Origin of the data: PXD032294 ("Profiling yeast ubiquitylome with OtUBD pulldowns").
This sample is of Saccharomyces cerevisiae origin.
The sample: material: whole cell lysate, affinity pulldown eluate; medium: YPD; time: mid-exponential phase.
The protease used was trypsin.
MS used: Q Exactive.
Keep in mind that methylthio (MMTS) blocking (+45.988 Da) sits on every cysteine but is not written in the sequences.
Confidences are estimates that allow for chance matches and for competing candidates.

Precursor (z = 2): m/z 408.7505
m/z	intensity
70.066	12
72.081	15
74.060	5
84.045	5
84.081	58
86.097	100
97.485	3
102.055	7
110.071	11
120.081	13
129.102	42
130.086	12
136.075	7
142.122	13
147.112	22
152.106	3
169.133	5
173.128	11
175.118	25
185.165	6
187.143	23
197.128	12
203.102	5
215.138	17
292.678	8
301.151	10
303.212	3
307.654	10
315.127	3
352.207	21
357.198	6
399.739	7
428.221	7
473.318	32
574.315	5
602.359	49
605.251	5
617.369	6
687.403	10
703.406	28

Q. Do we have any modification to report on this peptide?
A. No, there is none to report.

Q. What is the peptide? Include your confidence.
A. LTEGLKR
Posterior probability: 98%

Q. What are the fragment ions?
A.
| m/z | ion |
|---|---|
| 86.097 | imm(L/I) |
| 84.081 | imm(K-NH3) |
| 602.359 | y5+ |
| 473.318 | y4+ |
| 703.406 | y6+ |
| 175.118 | y1+ |
| 187.143 | a2+ |
| 352.207 | y6++ |
| 215.138 | b2+ |
| 197.128 | b2-H2O+ |
| 292.678 | y5-H2O++ |
| 399.739 | p-H2O++ |
| 102.055 | imm(E) |
| 84.045 | imm(E-H2O) |
| 74.060 | imm(T) |
| 303.212 | y2+ |

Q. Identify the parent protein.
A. Aromatic/aminoadipate aminotransferase 1 (ARO8, P53090), residues 481 to 487.